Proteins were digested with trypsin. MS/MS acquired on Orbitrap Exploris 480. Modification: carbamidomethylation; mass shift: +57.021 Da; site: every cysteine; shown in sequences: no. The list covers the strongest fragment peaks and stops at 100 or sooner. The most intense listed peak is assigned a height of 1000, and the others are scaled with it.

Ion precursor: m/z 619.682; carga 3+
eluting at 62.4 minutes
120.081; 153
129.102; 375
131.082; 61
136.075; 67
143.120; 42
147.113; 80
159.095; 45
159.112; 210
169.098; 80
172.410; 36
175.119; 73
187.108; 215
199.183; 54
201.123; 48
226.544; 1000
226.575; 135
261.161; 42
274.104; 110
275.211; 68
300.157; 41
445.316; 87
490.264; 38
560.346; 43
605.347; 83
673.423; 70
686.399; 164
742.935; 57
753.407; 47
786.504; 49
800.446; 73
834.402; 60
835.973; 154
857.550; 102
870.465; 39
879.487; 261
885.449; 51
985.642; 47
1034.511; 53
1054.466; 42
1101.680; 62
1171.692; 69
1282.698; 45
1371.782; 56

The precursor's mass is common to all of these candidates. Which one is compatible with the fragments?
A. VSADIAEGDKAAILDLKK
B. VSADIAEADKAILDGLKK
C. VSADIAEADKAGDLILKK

Option B, VSADIAEADKAILDGLKK.

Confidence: 0.99
Matched peaks: y1-H2O = 129.102, y17++ = 879.487, b2 = 187.108, a2 = 159.112, y13++ = 686.399, y16++ = 835.973, int(SAD) = 274.104, y8 = 857.550, y4 = 445.316, b2-H2O = 169.098, y1 = 147.113, y15++ = 800.446, y6 = 673.423, y11 = 1171.692, y2 = 275.211, y14++ = 742.935, y13 = 1371.782, y7 = 786.504, y9 = 985.642, y5 = 560.346, int(ADI) = 300.157, y17-H2O++ = 870.465